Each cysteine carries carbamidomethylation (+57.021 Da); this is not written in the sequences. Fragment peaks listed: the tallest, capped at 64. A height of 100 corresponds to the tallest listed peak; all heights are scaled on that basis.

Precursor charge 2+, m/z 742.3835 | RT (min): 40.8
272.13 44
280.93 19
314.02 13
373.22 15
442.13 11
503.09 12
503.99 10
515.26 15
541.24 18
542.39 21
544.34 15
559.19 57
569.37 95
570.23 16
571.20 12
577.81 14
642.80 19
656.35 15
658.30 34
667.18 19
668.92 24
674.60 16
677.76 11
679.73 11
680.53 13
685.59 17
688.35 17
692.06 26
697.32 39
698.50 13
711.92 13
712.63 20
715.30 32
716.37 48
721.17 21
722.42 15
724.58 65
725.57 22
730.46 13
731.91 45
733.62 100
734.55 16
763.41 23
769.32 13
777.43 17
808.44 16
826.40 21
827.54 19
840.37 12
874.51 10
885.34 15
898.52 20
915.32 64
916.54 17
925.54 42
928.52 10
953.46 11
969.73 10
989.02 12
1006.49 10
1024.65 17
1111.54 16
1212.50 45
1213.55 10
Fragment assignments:
272.13 → y2
314.02 → b3-H2O
373.22 → y3
442.13 → b4-H2O
541.24 → b5-H2O
559.19 → b5
569.37 → y5
570.23 → y5 13C
658.30 → b6
697.32 → y6
698.50 → y6 13C
733.62 → p-H2O++
769.32 → b7-H2O
808.44 → y7-H2O
826.40 → y7
915.32 → b8
925.54 → y8
1006.49 → y9-H2O
1024.65 → y9
1111.54 → b10
1212.50 → b11
1213.55 → b11 13C
Leading candidate: DSEQVVEQPVTPR
Assignment confidence: 0.99
Also possible: none in contention
Molecular formula: C62H102N18O24
Mass error: +14.2 ppm
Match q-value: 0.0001

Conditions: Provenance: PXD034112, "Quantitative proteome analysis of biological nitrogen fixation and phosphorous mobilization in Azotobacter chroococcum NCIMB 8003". The sample: organism: Azotobacter chroococcum; strain: NCIMB 8003; material: cells. The sample was digested using trypsin. Instrument and fragmentation method: Orbitrap Fusion, CID. Expect fragment mass errors of up to 0.5 m/z.